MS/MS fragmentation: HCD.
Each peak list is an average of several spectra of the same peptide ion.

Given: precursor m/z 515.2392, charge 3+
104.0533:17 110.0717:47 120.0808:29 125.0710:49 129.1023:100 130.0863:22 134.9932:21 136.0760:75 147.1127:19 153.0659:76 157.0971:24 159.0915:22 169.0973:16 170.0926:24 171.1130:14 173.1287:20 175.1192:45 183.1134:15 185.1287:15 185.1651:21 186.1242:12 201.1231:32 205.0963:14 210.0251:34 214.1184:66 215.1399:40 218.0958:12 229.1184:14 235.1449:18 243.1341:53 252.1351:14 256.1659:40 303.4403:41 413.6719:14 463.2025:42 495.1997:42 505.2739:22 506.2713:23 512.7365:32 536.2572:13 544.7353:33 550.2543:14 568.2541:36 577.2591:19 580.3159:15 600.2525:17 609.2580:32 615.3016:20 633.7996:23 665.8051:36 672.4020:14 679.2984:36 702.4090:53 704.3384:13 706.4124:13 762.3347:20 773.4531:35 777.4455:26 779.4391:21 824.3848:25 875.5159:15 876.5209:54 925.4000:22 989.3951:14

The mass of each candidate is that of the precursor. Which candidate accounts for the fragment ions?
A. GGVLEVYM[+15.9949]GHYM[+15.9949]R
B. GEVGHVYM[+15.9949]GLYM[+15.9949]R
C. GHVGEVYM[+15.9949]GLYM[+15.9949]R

GGVLEVYM[+15.9949]GHYM[+15.9949]R, choice A. Matched b and y fragment ions: 9 for A, 2 for B and 1 for C.

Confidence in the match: 99%
Identified fragments: 153.0659 y(2)-NH3++ | 136.0760 imm(Y) | 214.1184 b(3) | 110.0717 imm(H) | 175.1192 y(1) | 463.2025 y(7)-CH4SO++ | 495.1997 y(7)++ | 665.8051 y(10)++ | 679.2984 y(5) | 544.7353 y(8)++ | 609.2580 y(9)++ | 512.7365 y(8)-CH4SO++ | 633.7996 y(10)-CH4SO++ | 505.2739 internal LEVY | 925.4000 y(7)-CH4SO | 762.3347 y(6)-CH4SO | 615.3016 y(5)-CH4SO | 577.2591 y(9)-CH4SO++ | 104.0533 imm(M) | 600.2525 y(9)-H2O++ | 413.6719 y(6)++ | 989.3951 y(7) | 186.1242 a(3)